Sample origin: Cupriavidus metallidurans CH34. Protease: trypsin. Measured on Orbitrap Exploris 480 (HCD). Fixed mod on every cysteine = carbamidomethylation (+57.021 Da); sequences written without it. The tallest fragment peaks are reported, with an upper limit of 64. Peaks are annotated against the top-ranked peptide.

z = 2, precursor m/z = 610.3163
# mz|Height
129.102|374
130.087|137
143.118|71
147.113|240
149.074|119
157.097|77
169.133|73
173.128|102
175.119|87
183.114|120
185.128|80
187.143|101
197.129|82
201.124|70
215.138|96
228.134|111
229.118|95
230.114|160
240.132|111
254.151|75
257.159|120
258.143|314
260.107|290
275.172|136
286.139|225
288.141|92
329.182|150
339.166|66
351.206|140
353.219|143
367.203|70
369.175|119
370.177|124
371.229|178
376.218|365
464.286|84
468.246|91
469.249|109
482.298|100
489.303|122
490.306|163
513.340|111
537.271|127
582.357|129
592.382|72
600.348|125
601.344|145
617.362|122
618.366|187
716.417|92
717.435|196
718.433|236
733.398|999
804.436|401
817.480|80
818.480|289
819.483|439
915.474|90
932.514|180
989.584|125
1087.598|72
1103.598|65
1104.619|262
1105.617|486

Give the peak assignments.
175.119 y1 +R; 733.398 y7; 367.203 y7(2+); 804.436 y8 +A; 157.097 b2 +GV; 288.141 b3 +M; 915.474 y9-17; 129.102 a2

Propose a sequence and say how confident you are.
1. GVMQAPVSGFAR, 99%

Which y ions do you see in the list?
y1, y7 and y8.

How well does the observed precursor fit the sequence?
The theoretical m/z is 610.3162, which gives an error of +0.1 ppm.

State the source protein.
Large ribosomal subunit protein uL10 (rplJ, Q1LI18), residues 140 to 151.